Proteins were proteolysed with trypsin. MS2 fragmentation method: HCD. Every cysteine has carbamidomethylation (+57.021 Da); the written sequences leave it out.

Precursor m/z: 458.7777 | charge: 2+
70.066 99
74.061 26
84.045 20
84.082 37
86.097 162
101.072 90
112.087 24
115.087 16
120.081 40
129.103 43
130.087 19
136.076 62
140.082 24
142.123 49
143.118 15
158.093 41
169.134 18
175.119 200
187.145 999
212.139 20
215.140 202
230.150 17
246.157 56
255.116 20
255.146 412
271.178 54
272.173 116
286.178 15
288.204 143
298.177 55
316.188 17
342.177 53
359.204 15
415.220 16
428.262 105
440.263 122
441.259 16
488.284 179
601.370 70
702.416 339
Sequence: TITLAELR [low] or TITIAELR [low]
Observed mass: 915.541 Da
Peak annotations (best match):
  187.145 a2
  702.416 y6
  215.140 b2
  175.119 y1
  488.284 y4
  86.097 immonium L/I
  288.204 y2
  601.370 y5
  298.177 b3-H2O
  271.178 y2-NH3
  158.093 y1-NH3
  74.061 a1
  112.087 immonium R-NH3
  84.045 immonium E-H2O
  316.188 b3
  415.220 internal TLAE
  286.178 internal TLA